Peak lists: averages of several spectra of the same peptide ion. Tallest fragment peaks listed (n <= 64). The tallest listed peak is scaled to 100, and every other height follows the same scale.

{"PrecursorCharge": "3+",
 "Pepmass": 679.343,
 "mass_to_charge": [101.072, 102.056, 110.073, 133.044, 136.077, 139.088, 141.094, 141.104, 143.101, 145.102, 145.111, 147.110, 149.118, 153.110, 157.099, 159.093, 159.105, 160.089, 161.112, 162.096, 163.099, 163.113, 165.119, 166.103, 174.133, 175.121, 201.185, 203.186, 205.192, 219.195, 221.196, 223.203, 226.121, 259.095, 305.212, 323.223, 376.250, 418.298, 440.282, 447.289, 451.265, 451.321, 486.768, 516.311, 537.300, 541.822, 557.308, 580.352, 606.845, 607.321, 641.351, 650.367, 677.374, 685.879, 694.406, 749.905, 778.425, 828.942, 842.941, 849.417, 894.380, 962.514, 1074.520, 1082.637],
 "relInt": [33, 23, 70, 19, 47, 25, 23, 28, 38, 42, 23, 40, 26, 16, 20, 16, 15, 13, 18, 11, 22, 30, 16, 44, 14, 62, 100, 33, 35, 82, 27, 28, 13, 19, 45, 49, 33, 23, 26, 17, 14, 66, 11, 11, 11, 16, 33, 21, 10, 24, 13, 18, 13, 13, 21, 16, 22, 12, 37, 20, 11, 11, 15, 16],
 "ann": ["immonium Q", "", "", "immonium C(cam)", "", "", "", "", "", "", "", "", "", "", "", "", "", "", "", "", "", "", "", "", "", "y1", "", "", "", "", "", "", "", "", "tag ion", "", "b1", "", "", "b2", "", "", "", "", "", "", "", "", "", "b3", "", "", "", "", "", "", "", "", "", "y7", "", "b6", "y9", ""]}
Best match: [iTRAQ8plex]-AAC[Carbamidomethyl]LQNPQGILC[Carbamidomethyl]C[Carbamidomethyl]AR
Certainty: highly likely, 90%
Theoretical neutral mass: 2035.0068 Da | Matched intensity: 16% | Bond coverage: 6 of 14 | Source protein: tRNA 2-selenouridine synthase (selU, P33667) | Position in protein: 85-99 | Protein's organism: Escherichia coli | Stretches of unproven order: L4-N6, P7-Q8, G9-A14

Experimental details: Sample origin: Escherichia coli. Fragmentation used: HCD.